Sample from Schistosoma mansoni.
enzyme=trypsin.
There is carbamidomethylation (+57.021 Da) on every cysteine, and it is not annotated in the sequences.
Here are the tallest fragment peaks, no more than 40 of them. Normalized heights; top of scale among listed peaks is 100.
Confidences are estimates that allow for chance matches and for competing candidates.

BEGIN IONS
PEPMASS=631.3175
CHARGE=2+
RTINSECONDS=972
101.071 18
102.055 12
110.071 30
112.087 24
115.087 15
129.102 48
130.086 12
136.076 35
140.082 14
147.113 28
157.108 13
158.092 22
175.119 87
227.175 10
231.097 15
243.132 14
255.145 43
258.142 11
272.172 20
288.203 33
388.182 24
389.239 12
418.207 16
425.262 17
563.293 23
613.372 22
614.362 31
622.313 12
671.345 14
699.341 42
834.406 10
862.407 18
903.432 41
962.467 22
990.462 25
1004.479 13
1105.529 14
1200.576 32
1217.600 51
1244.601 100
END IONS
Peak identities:
175.12: y1 +R
272.17: y2 +P
563.29: y4 +YQ
903.43: y7 +PNE
1004.48: y8 +T
1105.53: y9 +T
699.34: b6
862.41: b7 +Y
990.46: b8 +Q
157.11: y1-H2O
158.09: y1-NH3
255.15: y2-NH3
671.35: a6
834.41: a7
962.47: a8
622.31: parent-H2O++
101.07: imm Q
102.06: imm E
112.09: imm R-NH3
136.08: imm Y
Assignment: RTTPNEYQPR
Conf.: high
Other candidates: none
Theoretical neutral mass: 1260.6211 Da | Error: -0.5 ppm | Bonds covered: 7 of 9 | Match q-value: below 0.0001 | Source protein: Putative gelsolin (A0A3Q0KUI2) | Location: 158-167 | Taxon: Schistosoma mansoni